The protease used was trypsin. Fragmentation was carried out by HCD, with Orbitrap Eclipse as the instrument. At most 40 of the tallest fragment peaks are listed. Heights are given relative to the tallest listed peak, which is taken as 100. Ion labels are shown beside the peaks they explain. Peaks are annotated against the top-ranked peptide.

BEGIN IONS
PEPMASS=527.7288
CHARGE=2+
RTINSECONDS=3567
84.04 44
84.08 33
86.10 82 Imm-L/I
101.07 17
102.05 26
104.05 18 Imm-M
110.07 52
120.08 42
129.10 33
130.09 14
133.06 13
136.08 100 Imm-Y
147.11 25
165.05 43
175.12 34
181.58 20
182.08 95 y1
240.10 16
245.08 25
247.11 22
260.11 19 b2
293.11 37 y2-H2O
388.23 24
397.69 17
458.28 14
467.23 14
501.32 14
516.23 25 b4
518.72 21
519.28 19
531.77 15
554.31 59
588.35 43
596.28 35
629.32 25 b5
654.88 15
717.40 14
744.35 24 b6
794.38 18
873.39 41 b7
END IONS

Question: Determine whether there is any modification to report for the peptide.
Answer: No, none to report.

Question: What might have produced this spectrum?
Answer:
  MQQQLDEY - 98%

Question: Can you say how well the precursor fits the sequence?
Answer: Error in ppm: -0.6 (calculated m/z 527.7291).

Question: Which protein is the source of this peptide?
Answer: Prelamin-A/C (LMNA, P02545), residues 352 to 359.

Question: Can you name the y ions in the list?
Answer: y1.